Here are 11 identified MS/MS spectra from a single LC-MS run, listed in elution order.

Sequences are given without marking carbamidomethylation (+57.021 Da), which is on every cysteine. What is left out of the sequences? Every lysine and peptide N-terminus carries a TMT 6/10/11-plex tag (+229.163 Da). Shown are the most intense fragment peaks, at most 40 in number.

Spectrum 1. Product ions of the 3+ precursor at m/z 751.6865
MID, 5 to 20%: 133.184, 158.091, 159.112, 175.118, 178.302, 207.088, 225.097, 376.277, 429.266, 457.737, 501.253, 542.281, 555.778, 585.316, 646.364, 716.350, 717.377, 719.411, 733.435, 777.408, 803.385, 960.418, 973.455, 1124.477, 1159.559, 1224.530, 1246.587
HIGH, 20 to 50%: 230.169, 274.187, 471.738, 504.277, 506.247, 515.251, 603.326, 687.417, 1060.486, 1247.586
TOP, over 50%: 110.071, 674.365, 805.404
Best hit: AQSSAMHSVSSM(ox)SPDTEVR via the M+1 peak (almost certain, 99%)
PTMs: oxidation on M12; Chemical formula: C87[13C]4H151N26[15N]O35S2; Calculated monoisotopic mass: 2251.0412 Da; Protein: Tyrosine-protein phosphatase non-receptor type 1 (Ptpn1, P35821); Residues: 352-370
Peak assignments: 110.071: imm. H; 158.091: y1-NH3; 175.118: y1; 207.088: HS-H2O internal; 225.097: HS internal; 230.169: tag ion; 274.187: y2; 429.266: b2; 471.738: b7++; 504.277: y4; 506.247: b8-H2O++; 515.251: b8++; 555.778: b9-H2O++; 585.316: b4-H2O; 603.326: b4; 674.365: b5; 716.350: y6; 777.408: a6; 803.385: y7; 805.404: b6; 973.455: y9-CH4SO; 1060.486: y10-CH4SO; 1124.477: y10; 1159.559: y11-CH4SO; 1246.587: y12-CH4SO; 1247.586: y12-CH4SO iso1

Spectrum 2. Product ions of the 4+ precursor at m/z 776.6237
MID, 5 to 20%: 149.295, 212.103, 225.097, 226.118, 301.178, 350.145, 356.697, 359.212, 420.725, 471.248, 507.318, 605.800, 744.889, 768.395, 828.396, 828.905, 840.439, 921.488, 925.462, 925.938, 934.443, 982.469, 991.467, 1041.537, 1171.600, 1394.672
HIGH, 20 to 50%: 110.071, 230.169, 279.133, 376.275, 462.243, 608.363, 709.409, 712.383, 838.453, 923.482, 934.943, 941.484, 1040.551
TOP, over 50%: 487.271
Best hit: EQPQQTVMPDHSQSASHM(ox)ETTMK via the M+1 peak (highly likely, 85%) or EQPQQTVMP(ox)DHSQSASHMETTMK via the M+1 peak (less likely, 10%)
PTMs: oxidation on M18; Chemical formula: C122[13C]8H210N34[15N]2O45S3; Calculated monoisotopic mass: 3101.4622 Da; Protein: THO complex subunit 5 homolog (Thoc5, Q8BKT7); Residues: 455-477
Peak assignments for the leading candidate: 110.071: imm. H; 225.097: HS internal; 226.118: QP internal; 230.169: tag ion; 350.145: PDH internal; 359.212: b1; 376.275: y1; 487.271: b2; 507.318: y2; 608.363: y3; 709.409: y4; 712.383: b4; 838.453: y5; 840.439: b5; 921.488: y6-CH4SO; 923.482: b6-H2O; 941.484: b6; 1040.551: b7; 1171.600: b8

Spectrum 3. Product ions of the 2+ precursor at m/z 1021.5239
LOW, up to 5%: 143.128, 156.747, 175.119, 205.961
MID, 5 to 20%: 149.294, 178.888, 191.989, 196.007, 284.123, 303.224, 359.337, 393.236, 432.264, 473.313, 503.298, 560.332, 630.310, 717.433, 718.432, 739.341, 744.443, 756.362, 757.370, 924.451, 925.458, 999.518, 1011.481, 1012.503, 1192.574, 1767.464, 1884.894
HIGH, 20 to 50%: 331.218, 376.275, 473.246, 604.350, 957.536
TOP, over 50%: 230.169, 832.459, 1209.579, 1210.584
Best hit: TTATLDPTSPAPGEGPSGR via the M+1 peak (almost certain, 99%)
PTMs: only the fixed ones; Chemical formula: C83[13C]4H142N23[15N]O32; Calculated monoisotopic mass: 2040.0327 Da; Protein: TCF3 fusion partner homolog (Tfpt, Q3U1J1); Residues: 172-190
Peak assignments: 175.119: y1; 230.169: tag ion; 284.123: PGE internal; 303.224: a1; 331.218: b1; 432.264: b2; 473.246: y5; 503.298: b3; 604.350: b4; 717.433: b5; 718.432: b5 iso1; 739.341: y8-NH3; 756.362: y8; 757.370: y8 iso1; 832.459: b6; 924.451: y10; 925.458: y10 iso1; 1011.481: y11; 1012.503: precursor-NH3++; 1209.579: y13; 1210.584: y13 iso1

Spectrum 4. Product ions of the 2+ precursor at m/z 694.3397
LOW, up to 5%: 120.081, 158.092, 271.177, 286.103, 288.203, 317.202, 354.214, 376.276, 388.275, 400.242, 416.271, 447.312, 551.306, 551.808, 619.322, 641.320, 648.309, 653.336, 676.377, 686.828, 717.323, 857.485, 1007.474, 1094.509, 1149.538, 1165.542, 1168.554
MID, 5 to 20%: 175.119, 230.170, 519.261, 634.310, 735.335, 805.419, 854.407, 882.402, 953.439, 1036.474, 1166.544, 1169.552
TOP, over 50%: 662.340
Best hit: SSDESFAM(ox)IR (almost certain, 99%)
PTMs: oxidation on M8; Chemical formula: C55[13C]4H95N14[15N]O21S; Calculated monoisotopic mass: 1386.6652 Da
Peak assignments: 120.081: imm. F; 158.092: y1-NH3; 175.119: y1; 230.170: tag ion; 271.177: y2-NH3; 288.203: y2; 317.202: b1; 519.261: b3; 648.309: b4; 662.340: precursor-CH4SO++; 676.377: y6-CH4SO; 717.323: b5-H2O; 735.335: b5; 805.419: y7-CH4SO; 854.407: a6; 882.402: b6; 953.439: b7; 1007.474: y9-CH4SO; 1036.474: b8-CH4SO

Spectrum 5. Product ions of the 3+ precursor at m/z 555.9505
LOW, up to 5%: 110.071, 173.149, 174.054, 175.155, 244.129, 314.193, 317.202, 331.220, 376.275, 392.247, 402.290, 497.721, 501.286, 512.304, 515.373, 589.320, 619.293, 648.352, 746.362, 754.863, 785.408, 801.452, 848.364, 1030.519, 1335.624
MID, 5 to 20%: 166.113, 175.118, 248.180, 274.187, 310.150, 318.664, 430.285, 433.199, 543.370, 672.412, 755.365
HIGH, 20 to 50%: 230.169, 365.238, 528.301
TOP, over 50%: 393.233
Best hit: SLIEEGGDW(kyn)DRR (highly likely, 90%)
PTMs: oxidation to kynurenine on W9; Chemical formula: C67[13C]4H113N20[15N]O25; Calculated monoisotopic mass: 1664.8321 Da
Peak assignments: 166.113: y2++; 175.118: y1; 230.169: tag ion; 310.150: y4-NH3++; 314.193: y2-NH3; 317.202: b1; 318.664: y4++; 331.220: y2; 402.290: a2; 430.285: b2; 433.199: y7++; 497.721: y8++; 515.373: a3; 543.370: b3; 619.293: y4-NH3; 672.412: b4; 746.362: b11++; 801.452: b5; 848.364: y7-NH3; 1030.519: b8; 1335.624: b10

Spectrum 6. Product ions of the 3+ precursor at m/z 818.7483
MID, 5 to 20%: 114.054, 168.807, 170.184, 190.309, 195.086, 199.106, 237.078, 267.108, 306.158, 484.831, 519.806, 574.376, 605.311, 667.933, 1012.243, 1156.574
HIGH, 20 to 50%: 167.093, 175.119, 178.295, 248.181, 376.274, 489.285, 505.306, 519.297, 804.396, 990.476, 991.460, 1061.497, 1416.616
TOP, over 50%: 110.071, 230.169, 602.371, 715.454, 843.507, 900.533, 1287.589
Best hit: TGTLIQGHEPEAGEAQLGEMR via the M+1 peak (almost certain, 99%)
PTMs: only the fixed ones; Chemical formula: C100[13C]4H170N29[15N]O36S; Calculated monoisotopic mass: 2452.2219 Da; Protein: Zinc finger protein 516 (Znf516, Q7TSH3); Residues: 86-106
Peak assignments: 110.071: imm. H; 167.093: GH-CO internal; 175.119: y1; 195.086: GH internal; 230.169: tag ion; 267.108: HE internal; 306.158: y2; 489.285: b3; 519.297: b8++; 574.376: a4; 602.371: b4; 605.311: y5; 715.454: b5; 804.396: y7; 843.507: b6; 900.533: b7; 990.476: y9; 1061.497: y10; 1287.589: y12; 1416.616: y13

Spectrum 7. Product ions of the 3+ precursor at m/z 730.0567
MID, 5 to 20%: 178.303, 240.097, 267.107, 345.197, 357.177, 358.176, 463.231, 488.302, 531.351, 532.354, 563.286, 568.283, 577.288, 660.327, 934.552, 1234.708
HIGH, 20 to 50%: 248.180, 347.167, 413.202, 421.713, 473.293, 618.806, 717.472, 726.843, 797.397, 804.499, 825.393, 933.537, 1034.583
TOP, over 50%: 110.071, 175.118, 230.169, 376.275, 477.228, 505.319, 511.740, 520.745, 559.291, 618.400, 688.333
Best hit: DVDEHQSLTESVLEK via the M+1 peak (almost certain, 99%)
PTMs: only the fixed ones; Chemical formula: C88[13C]8H157N21[15N]2O34; Calculated monoisotopic mass: 2186.1472 Da; Protein: Centrosomal protein of 68 kDa (Cep68, Q8C0D9); Residues: 651-665
Peak assignments: 110.071: imm. H; 230.169: tag ion; 267.107: EH internal; 345.197: b1; 376.275: y1; 413.202: b5++; 477.228: b6++; 505.319: y2; 511.740: b7-H2O++; 520.745: b7++; 559.291: b3; 568.283: b8-H2O++; 577.288: b8++; 618.400: y3; 618.806: b9-H2O++; 688.333: b4; 717.472: y4; 726.843: b11-H2O++; 797.397: a5; 804.499: y5; 825.393: b5; 933.537: y6; 1034.583: y7; 1234.708: y9

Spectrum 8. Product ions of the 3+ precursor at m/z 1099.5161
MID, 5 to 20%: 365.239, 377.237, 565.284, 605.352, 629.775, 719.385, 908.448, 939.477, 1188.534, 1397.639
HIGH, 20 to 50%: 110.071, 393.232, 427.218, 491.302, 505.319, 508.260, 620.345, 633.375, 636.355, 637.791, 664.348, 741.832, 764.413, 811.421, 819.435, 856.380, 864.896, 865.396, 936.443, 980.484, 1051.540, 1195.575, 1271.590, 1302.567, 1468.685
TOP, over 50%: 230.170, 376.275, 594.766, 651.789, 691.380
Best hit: FVENGCHDNPTLDVASDSQSEMQEK via the M+1 peak (almost certain, 99%)
PTMs: only the fixed ones; Chemical formula: C131[13C]8H217N35[15N]2O51S2; Calculated monoisotopic mass: 3294.5175 Da
Peak assignments: 110.071: imm. H; 230.170: tag ion; 376.275: y1; 377.237: b1; 427.218: PTLD internal; 505.319: y2; 594.766: b8++; 605.352: b3; 633.375: y3; 651.789: b9++; 719.385: b4; 741.832: b11-H2O++; 764.413: y4; 856.380: b13-NH3++; 864.896: b13++; 865.396: b13++ iso1; 908.448: a6; 936.443: b6; 980.484: y6; 1188.534: b8; 1195.575: y8; 1302.567: b9; 1397.639: y10; 1468.685: y11

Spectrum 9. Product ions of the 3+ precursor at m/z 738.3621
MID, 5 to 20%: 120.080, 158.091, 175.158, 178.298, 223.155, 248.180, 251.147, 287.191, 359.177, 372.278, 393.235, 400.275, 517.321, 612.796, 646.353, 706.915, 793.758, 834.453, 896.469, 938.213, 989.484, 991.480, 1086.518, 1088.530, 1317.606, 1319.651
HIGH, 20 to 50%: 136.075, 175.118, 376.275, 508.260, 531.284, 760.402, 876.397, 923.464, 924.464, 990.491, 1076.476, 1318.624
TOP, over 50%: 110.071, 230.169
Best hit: SSIENYYHLETDGALDR via the M+1 peak (almost certain, 99%)
PTMs: only the fixed ones; Chemical formula: C93[13C]4H147N24[15N]O34; Calculated monoisotopic mass: 2211.0647 Da; Protein: Protocadherin beta 19 (Pcdhb19, Q91Y01); Residues: 395-411
Peak assignments: 110.071: imm. H; 136.075: imm. Y; 158.091: y1-NH3; 175.118: y1; 230.169: tag ion; 517.321: b3; 531.284: y5; 646.353: b4; 760.402: b5; 876.397: y8; 923.464: b6; 924.464: b6 iso1; 989.484: y9; 990.491: y9 iso1; 1086.518: b7; 1319.651: b9-NH3

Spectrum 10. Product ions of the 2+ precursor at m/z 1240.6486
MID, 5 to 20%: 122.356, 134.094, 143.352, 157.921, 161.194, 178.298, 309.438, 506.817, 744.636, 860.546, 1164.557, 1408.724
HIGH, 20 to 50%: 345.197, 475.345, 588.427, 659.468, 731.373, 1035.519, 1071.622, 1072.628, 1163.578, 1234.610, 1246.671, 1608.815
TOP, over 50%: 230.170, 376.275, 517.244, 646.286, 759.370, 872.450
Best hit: DGDEIIYQASSPDEAALVK via the M+1 peak (almost certain, 98%)
PTMs: only the fixed ones; Chemical formula: C103[13C]8H177N23[15N]2O38; Calculated monoisotopic mass: 2478.2895 Da; Protein: Phospholipid-transporting ATPase IB (Atp8a2, P98200); Residues: 475-493
Peak assignments: 230.170: tag ion; 345.197: b1; 376.275: y1; 475.345: y2; 517.244: b3; 588.427: y3; 646.286: b4; 659.468: y4; 731.373: a5; 759.370: b5; 872.450: b6; 1035.519: b7; 1071.622: y8; 1072.628: y8 iso1; 1163.578: b8; 1234.610: b9

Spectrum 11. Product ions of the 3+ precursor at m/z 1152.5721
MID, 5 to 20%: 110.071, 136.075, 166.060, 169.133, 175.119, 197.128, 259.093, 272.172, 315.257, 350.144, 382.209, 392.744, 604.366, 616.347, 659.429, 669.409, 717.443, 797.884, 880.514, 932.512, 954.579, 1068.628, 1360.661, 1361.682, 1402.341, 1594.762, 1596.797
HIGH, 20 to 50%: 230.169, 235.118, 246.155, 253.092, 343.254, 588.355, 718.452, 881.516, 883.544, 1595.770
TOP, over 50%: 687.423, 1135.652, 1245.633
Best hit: LTGSVPVANYEEEELPHDPSEETLTIEAR via the M+1 peak (highly likely, 90%)
PTMs: only the fixed ones; Chemical formula: C147[13C]4H237N36[15N]O55; Calculated monoisotopic mass: 3453.6990 Da; Protein: Selenoprotein N (Selenon, D3Z2R5); Residues: 99-127
Peak assignments: 110.071: imm. H; 136.075: imm. Y; 169.133: VP-CO internal; 175.119: y1; 197.128: VP internal; 230.169: tag ion; 235.118: PH internal; 246.155: y2; 253.092: HD internal; 259.093: EE internal; 315.257: a1; 343.254: b1; 350.144: PHD internal; 382.209: PVAN internal; 588.355: b4; 659.429: a5; 669.409: b5-H2O; 687.423: b5; 797.884: y14++; 883.544: b7; 932.512: y8; 954.579: b8; 1068.628: b9; 1245.633: y11; 1360.661: y12; 1594.762: y14; 1595.770: y14 iso1

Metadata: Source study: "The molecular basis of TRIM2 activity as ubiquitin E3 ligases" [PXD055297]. The study covers Homo sapiens and Mus musculus. The study identifies ubiquitination substrates of the E3 ligase TRIM2 with ubiquitin-specific proximity labelling and TMT proteomics in transfected HEK293-T cells, maps TMEM106B ubiquitination sites and interactors, and profiles the full proteome of wild type versus TRIM2/TRIM3 double knockout mouse stem cell-derived neurons. Conditions of this sample: method: TMT isobaric labelling, high pH reversed-phase fractionation, nanoLC-MS/MS DDA; fraction: fraction 7. Protease used: trypsin. The fragmentation method was HCD.